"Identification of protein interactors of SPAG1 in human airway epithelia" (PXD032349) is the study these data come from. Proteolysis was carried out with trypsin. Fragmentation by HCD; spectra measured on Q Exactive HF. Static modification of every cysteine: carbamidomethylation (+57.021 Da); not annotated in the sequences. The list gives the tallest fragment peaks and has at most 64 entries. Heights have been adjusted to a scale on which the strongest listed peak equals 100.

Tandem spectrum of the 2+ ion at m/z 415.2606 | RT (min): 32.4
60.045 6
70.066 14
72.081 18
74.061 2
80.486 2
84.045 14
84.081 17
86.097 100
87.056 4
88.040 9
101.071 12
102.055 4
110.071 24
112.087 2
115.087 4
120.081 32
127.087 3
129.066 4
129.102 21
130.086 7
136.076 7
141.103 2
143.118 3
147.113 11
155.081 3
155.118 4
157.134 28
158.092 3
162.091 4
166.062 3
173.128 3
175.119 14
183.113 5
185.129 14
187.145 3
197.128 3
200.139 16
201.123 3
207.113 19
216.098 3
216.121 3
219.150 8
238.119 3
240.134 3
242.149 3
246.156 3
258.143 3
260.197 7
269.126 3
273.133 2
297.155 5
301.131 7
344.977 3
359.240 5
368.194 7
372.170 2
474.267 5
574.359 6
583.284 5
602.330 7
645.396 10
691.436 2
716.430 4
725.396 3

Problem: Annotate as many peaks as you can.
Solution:
imm. S	60.045
imm. V	72.081
imm. K-NH3	84.081
imm. L/I	86.097
y1-H2O	129.102
y1-NH3	130.086
y1	147.113
a2	157.134
b2	185.129
internal-GAS	216.098
internal-ASV-H2O	240.134
internal-ASV	258.143
y2	260.197
y6	574.359
y7	645.396
y8	716.430

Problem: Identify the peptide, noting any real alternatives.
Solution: LAAGASVLK
Estimated confidence: 95%

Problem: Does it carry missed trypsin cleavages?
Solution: None.